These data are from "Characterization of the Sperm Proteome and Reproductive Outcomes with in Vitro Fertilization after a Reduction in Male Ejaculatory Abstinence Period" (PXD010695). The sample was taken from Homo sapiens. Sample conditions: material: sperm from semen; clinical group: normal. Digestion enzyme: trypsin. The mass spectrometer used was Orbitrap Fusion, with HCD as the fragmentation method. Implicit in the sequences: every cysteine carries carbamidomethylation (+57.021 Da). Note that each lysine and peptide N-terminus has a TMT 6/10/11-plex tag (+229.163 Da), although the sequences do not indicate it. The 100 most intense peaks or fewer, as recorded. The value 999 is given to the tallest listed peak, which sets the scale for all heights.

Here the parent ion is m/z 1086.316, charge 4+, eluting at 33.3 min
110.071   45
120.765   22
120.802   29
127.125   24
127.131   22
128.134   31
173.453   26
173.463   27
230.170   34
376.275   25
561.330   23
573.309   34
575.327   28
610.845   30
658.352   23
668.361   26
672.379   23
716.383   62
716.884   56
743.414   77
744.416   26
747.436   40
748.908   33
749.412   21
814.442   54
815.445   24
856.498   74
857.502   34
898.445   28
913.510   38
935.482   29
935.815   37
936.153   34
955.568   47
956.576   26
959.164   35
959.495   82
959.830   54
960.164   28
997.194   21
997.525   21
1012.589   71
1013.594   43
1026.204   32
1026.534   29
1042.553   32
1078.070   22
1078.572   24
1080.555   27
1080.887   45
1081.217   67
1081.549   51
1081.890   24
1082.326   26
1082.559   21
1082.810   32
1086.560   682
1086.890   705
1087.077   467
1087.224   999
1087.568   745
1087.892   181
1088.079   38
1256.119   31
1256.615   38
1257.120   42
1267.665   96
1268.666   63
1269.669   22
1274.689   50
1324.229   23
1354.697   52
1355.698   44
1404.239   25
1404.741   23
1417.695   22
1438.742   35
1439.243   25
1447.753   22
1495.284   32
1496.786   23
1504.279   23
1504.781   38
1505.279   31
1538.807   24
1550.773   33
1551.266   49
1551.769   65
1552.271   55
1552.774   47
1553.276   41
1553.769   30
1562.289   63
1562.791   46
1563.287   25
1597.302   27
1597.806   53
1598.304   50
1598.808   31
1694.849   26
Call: IDDVAIVGHADNSCVWASRPGGLLAAISPQEVGVLTGPDR
Assignment confidence: high
Modified residues: only the fixed ones
Formula: C186[13C]4H306N53[15N]O60S
Theoretical neutral mass: 4341.2379 Da
Matched intensity: 27%
Bond coverage: 18 of 39
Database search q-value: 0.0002
Protein: Profilin-3 (PFN3, P60673)
Protein positions: 17-56
Protein's organism: Homo sapiens
Order taken from the database: I1-D3, N12-V15, W16-A25, P29-Q30, G33-V34, L35-R40
Ions assigned: imm. H at 110.071, reporter at 127.125, reporter at 127.131, reporter at 128.134, tag ion at 230.170, b3 at 573.309, b9 2+ at 575.327, b10 2+ at 610.845, y6 at 658.352, b11 2+ at 668.361, b4 at 672.379, b12-H2O 2+ at 716.383, b12-H2O 2+ M+1 at 716.884, b5 at 743.414, b5 M+1 at 744.416, y8 at 814.442, y8 M+1 at 815.445, b6 at 856.498, b6 M+1 at 857.502, b15 2+ at 898.445, y9 at 913.510, b25 3+ at 935.482, b25 3+ M+1 at 935.815, b25 3+ M+2 at 936.153, b7 at 955.568, b7 M+1 at 956.576, b26 3+ at 959.164, b26 3+ M+1 at 959.495, b26 3+ M+2 at 959.830, b26 3+ M+3 at 960.164, b8 at 1012.589, b8 M+1 at 1013.594, y10 at 1042.553, y12 at 1267.665, y12 M+1 at 1268.666, y12 M+2 at 1269.669, y13 at 1354.697, y13 M+1 at 1355.698, y28-NH3 2+ at 1438.742, y28-NH3 2+ M+1 at 1439.243, y29-H2O 2+ at 1495.284, y29 2+ at 1504.279, y29 2+ M+1 at 1504.781, y29 2+ M+2 at 1505.279, y15 at 1538.807, y31 2+ at 1597.302, y31 2+ M+1 at 1597.806, y31 2+ M+2 at 1598.304, y31 2+ M+3 at 1598.808